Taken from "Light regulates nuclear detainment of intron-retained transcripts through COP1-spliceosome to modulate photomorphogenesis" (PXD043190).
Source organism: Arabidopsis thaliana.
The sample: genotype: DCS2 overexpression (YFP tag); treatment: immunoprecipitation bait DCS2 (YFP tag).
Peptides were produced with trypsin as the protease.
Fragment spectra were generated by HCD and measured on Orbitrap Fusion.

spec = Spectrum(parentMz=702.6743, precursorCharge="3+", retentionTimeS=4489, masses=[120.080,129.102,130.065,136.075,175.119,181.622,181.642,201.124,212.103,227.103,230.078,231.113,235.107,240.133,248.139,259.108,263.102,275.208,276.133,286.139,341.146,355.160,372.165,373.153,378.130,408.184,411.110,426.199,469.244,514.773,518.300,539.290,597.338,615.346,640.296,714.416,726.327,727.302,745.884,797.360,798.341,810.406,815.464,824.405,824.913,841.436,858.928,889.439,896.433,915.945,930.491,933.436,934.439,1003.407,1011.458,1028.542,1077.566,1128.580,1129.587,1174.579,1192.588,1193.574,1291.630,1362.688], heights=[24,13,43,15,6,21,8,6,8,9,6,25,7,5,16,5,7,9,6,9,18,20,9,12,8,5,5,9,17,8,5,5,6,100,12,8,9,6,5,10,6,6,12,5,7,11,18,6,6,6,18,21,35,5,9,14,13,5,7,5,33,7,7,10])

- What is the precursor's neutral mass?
  2105.001 Da, the result of (m/z minus 1.00728) times 3.

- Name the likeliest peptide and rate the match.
  QFNPEQAVDFDTVPNEKK [0.99]

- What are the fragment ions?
  - 120.080: immonium F
- 129.102: y1-H2O
- 201.124: int. TV
- 212.103: int. NP
- 227.103: int. PE
- 235.107: int. DF-CO
- 248.139: a2
- 259.108: b2-NH3
- 263.102: int. DF
- 275.208: y2
- 276.133: b2
- 286.139: int. AVD
- 341.146: int. NPE
- 355.160: int. PEQ
- 372.165: b3-H2O
- 373.153: b3-NH3
- 378.130: int. DFD
- 426.199: int. PEQA
- 469.244: int. PNEK
- 518.300: y4
- 539.290: y9++
- 597.338: y5-H2O
- 615.346: y5
- 640.296: int. PEQAVD
- 714.416: y6
- 726.327: b6-H2O
- 727.302: b6-NH3
- 745.884: y13++
- 797.360: b7-H2O
- 798.341: b7-NH3
- 810.406: y14++
- 815.464: y7
- 858.928: y15++
- 896.433: b8-H2O
- 915.945: y16++
- 930.491: y8
- 1011.458: b9-H2O
- 1077.566: y9
- 1174.579: y10-H2O
- 1192.588: y10
- 1291.630: y11
- 1362.688: y12

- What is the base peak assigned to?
  m/z 615.346 corresponds to y5, i.e. the last 5 residues (PNEKK), charge 1+.

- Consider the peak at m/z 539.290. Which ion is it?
  m/z: 539.290 | Ion: y9++ | Description: the last 9 residues (FDTVPNEKK), charge 2+

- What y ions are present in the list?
  y2, y4, y5, y6, y7, y8, y9, y10, y11, y12, y13, y14, y15 and y16.